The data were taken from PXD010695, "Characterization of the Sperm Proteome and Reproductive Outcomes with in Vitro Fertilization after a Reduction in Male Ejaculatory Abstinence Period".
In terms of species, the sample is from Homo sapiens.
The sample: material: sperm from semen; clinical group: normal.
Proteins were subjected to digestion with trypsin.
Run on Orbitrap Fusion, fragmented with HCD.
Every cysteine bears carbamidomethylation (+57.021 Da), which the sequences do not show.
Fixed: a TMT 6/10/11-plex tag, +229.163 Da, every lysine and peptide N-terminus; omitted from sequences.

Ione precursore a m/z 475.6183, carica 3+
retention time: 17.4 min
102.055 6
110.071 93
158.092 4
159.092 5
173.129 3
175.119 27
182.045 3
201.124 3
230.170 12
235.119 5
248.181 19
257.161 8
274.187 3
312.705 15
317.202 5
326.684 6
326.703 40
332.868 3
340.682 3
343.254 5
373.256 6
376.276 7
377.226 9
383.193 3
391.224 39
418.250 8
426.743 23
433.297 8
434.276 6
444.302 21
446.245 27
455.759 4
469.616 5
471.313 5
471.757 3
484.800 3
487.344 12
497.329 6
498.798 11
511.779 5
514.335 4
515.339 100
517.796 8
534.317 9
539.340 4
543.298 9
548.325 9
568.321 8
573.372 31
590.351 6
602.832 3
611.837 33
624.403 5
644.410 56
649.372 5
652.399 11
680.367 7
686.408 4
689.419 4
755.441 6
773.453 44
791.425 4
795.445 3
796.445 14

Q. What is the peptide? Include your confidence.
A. LTAHEAVTVVR
Confidence in the match: 99%

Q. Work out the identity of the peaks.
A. 102.055 imm(E), 110.071 imm(H), 158.092 y1-NH3, 173.129 int(VT-CO), 175.119 y1, 201.124 int(VT), 230.170 whole tag, 257.161 y2-NH3, 274.187 y2, 326.703 b4++, 343.254 b1, 373.256 y3, 391.224 b5++, 426.743 b6++, 444.302 b2, 455.759 y8++, 469.616 precursor-H2O+++, 487.344 a3, 497.329 b3-H2O, 515.339 b3, 517.796 b8-H2O++, 573.372 y5, 624.403 a4, 644.410 y6, 652.399 b4, 755.441 y7-H2O, 773.453 y7